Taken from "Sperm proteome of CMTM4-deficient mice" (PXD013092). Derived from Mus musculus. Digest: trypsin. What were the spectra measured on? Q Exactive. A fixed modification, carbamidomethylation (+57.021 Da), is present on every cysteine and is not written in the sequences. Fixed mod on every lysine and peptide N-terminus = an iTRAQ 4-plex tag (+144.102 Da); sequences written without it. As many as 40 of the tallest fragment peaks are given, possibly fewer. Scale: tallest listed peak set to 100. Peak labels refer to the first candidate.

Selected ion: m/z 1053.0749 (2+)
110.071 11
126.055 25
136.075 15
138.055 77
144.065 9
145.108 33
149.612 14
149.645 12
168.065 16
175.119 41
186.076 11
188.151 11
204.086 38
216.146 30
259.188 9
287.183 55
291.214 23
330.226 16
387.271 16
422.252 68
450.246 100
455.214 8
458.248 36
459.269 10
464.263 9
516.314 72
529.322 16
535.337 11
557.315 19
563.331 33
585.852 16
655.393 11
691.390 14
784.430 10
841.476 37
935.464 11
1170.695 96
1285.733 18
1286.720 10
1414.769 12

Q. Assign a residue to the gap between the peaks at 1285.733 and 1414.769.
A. The difference is 129.036, which corresponds to glutamate (E), residue mass 129.043.

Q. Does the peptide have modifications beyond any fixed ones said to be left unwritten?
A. Yes. Modification list: deamidation on N7.

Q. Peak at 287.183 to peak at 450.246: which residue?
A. Gap: 163.063 | Match: tyrosine (Y) | Residue mass: 163.063

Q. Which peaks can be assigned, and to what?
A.
mz,ion
175.12,y1 +R
387.27,y3 +VL
516.31,y4 +E
841.48,y7 +PLD
1170.70,y9 +GK
585.85,y9^2+
1285.73,y10 +N[+0.9840]
1414.77,y11 +E
216.15,b1 +A
287.18,b2 +A
450.25,b3 +Y
563.33,b4 +L
691.39,b5 +Q
935.46,b7 +EN[+0.9840]
188.15,a1
259.19,a2
422.25,a3
535.34,a4
330.23,int(GK)
455.21,int(PLDE)
136.08,immonium Y
145.11,cleaved tag

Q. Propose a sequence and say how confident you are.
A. AAYLQEN[+0.9840]GKPLDEVLR
Estimated confidence: high
Other candidates: nothing close

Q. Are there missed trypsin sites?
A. Count: 0.